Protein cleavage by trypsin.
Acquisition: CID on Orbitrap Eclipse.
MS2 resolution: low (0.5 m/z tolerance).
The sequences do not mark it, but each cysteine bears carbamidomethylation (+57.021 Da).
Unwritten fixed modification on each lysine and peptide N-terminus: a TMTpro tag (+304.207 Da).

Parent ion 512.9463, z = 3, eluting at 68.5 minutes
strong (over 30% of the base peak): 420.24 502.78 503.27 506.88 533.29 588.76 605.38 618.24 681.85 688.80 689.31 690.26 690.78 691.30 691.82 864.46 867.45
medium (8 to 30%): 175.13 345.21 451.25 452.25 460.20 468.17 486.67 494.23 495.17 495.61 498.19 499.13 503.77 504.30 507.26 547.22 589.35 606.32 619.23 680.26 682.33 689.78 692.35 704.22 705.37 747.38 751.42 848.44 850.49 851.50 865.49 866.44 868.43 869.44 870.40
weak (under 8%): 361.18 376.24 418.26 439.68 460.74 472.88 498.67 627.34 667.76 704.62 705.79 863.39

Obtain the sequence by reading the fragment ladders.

Precursor at m/z 512.9463 and 3+, hence neutral mass 1535.817 Da.

y series, C-terminal residue first, counted from water plus a proton (19.018):
y1 175.13: +156.11 = R
y2 361.18: +186.05 = W
y3 547.22: +186.04 = W
y4 618.24: +71.02 = A
y5 747.38: +129.14 = E
y6 848.44: +101.06 = T
From the last y ion to the whole peptide (MH+): 688.38 = a gap (residues unknown)

For the b series, read from the N-terminus and start from a proton (1.007):
b1 418.26: +417.25 = L/I with the terminal +304.21
b2 533.29: +115.03 = D
b3 689.31: +156.02 = R

The spectrum is assigned to IDRTEAWWR, calculated mass 1535.817 Da. The steps do not tell L from I, so the letters chosen there are not shown by the ladders.

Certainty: secure, 99%
Peak annotations:
| m/z | ion |
|---|---|
| 175.13 | y1 |
| 345.21 | b3++ |
| 361.18 | y2 |
| 418.26 | b1 |
| 451.25 | b5-H2O++ |
| 460.20 | b5++ |
| 495.61 | b6++ |
| 502.78 | y7++ |
| 506.88 | precursor-H2O+++ |
| 533.29 | b2 |
| 547.22 | y3 |
| 588.76 | b7++ |
| 618.24 | y4 |
| 619.23 | y4 M+1 |
| 681.85 | b8++ |
| 689.31 | b3 |
| 747.38 | y5 |
| 848.44 | y6 |